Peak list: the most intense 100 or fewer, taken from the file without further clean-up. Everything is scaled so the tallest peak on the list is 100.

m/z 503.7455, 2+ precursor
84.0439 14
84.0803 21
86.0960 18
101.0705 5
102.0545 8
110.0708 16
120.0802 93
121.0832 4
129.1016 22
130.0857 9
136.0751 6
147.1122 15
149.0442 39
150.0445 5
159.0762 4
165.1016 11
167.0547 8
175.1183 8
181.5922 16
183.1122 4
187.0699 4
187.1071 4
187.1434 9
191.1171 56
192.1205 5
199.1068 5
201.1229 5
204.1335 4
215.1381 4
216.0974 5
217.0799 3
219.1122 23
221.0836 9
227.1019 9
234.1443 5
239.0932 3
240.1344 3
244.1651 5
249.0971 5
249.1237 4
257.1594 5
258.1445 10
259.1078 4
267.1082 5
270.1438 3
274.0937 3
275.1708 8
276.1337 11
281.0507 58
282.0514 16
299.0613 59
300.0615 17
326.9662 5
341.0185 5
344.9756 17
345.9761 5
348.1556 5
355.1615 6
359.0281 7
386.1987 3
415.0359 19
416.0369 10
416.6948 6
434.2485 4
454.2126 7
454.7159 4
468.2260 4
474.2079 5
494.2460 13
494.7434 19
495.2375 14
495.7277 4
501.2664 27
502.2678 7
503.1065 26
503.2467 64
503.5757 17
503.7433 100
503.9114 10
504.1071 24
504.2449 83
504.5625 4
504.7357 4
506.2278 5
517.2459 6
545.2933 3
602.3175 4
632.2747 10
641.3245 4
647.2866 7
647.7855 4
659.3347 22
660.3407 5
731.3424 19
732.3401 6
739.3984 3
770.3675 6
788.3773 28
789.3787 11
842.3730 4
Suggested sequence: AFEGTPEQK, probability 99%
Modifications: none
Elemental formula: C44H67N11O16
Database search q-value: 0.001
Cleavage: one end was not made by the enzyme
Residues whose order the peaks leave open: P6-E7
Peak identities:
immonium E-H2O 84.04
immonium K-NH3 84.08
immonium Q 101.07
immonium E 102.05
immonium F 120.08
immonium F M+1 121.08
y1-H2O 129.10
y1-NH3 130.09
y1 147.11
a2 191.12
a2 M+1 192.12
b2 219.11
y2-H2O 257.16
y2-NH3 258.14
y2 275.17
b3 348.16
internal PEQ 355.16
y3-H2O 386.20
y8(2+) 468.23
p-H2O(2+) 494.74
y4 501.27
y4 M+1 502.27
p(2+) 503.74
p(2+) M+1 504.24
b5 506.23
y5 602.32
y6-H2O 641.32
y6 659.33
y6 M+1 660.34
y7-H2O 770.37
y7 788.38
y7 M+1 789.38
b8-H2O 842.37

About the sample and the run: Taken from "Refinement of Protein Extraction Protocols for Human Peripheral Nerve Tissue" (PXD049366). Sample organism: Homo sapiens. Tissue lysed in 8 M urea and/or RIPA buffer (Bioruptor or Bullet Blender), reduced with DTT, alkylated with IAA, ethanol precipitated, Lys-C/trypsin digested; nanoLC C18 on Orbitrap Eclipse, positive DDA, HCD. Sample conditions: material: sural nerve tissue, fresh frozen; extract: RIPA buffer then 8 M urea, Bullet Blender; dose: 10000 µg tissue. Digested with trypsin. Fragment spectra were generated by HCD and measured on Orbitrap Eclipse.